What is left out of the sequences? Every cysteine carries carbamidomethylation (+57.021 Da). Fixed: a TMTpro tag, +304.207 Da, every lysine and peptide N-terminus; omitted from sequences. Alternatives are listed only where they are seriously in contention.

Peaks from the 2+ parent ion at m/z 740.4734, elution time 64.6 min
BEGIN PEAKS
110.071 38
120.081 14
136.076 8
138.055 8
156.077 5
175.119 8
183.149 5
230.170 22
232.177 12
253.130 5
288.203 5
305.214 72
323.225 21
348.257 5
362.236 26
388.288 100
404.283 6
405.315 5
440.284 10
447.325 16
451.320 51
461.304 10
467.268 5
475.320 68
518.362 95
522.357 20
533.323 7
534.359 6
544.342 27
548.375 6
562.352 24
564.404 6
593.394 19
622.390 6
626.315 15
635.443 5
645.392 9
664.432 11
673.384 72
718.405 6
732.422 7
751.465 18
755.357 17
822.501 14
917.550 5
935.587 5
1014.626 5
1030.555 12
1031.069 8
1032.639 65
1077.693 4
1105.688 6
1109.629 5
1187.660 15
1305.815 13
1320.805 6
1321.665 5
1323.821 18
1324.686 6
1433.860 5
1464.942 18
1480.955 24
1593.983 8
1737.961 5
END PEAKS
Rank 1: VEAQLALK
Match probability: 90%
PTMs: only the fixed ones | Calculated mass: 1478.9318 Da | Share of listed intensity explained: 13% | Backbone bonds with an ion: 6 of 7
Marked peaks:
tag ion: 305.214
b1: 404.283
y1: 451.320
b2: 533.323
y2: 564.404
y3: 635.443
b4: 732.422

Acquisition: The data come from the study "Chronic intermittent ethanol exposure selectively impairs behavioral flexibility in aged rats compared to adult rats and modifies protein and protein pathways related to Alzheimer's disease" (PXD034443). The sample was obtained from Rattus norvegicus. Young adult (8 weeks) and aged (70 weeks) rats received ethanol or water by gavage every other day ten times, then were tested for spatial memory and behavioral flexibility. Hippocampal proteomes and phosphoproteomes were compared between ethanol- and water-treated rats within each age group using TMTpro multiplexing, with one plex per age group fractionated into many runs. Conditions of this sample: material: hippocampus; time: aged (70 weeks old at start); tmt mix: ethanol gavage and water gavage rats; fraction: 8. Digestion enzyme: trypsin. The measurements were made on Q Exactive HF.